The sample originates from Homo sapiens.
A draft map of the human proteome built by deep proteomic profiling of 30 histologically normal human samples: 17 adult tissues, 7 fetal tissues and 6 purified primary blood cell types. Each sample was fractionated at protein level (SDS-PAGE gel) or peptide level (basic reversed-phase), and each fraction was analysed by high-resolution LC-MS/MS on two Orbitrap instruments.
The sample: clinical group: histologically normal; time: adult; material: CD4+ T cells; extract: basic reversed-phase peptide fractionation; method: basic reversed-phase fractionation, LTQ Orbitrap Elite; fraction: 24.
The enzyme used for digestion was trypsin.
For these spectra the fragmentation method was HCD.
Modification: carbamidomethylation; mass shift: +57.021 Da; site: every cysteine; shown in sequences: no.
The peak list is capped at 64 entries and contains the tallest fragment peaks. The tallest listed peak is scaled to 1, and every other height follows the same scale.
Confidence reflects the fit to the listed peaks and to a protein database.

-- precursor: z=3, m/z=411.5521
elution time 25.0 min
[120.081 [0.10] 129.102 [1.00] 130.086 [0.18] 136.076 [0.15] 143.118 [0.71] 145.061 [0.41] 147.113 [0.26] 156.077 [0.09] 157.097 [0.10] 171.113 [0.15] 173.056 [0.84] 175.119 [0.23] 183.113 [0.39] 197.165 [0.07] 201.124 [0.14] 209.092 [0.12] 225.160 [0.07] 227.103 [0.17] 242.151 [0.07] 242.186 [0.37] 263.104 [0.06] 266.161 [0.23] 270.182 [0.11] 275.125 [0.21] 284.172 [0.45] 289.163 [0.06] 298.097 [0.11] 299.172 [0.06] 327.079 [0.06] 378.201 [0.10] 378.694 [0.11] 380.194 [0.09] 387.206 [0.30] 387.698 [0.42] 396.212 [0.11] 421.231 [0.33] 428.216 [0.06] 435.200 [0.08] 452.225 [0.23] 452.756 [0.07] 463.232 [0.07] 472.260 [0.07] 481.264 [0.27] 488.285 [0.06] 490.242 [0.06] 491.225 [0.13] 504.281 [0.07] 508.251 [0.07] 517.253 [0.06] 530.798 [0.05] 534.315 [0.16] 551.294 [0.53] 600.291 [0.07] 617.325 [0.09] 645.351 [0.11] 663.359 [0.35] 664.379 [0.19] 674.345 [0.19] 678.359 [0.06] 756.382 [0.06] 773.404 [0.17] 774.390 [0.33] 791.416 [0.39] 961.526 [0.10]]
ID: [+43.0058]-EVGIQEIHHK
Match confidence: confident
Alternative assignments: none close
Molecular formula: C53H85N17O17
Theoretical neutral mass: 1231.6309 Da
Precursor error: +2.9 ppm
Share of listed intensity explained: 66%
Protein: Elongator complex protein 3 (ELP3, Q9H9T3)
Taxon: Homo sapiens
Precursor neutral mass: 1231.634 Da
Residues the ladder does not order: none
Ion assignments: y1-H2O (129.102); y1-NH3 (130.086); int(GI-CO) (143.118); a1 (145.061); y1 (147.113); int(VG) (157.097); int(GI) (171.113); b1 (173.056); int(IQ) (242.151); y2-H2O (266.161); int(VGI) (270.182); int(HH) (275.125); y2 (284.172); int(GIQ) (299.172); int(EIH) (380.194); y6-H2O²⁺ (387.206); y6-NH3²⁺ (387.698); y6²⁺ (396.212); y3 (421.231); int(GIQE) (428.216); y7²⁺ (452.756); y8-H2O²⁺ (472.260); y8²⁺ (481.264); int(QEIH) (508.251); int(EIHH) (517.253); y9²⁺ (530.798); y4 (534.315); y5-H2O (645.351); y5 (663.359); y6-H2O (773.404); y6-NH3 (774.390); y6 (791.416); y8 (961.526)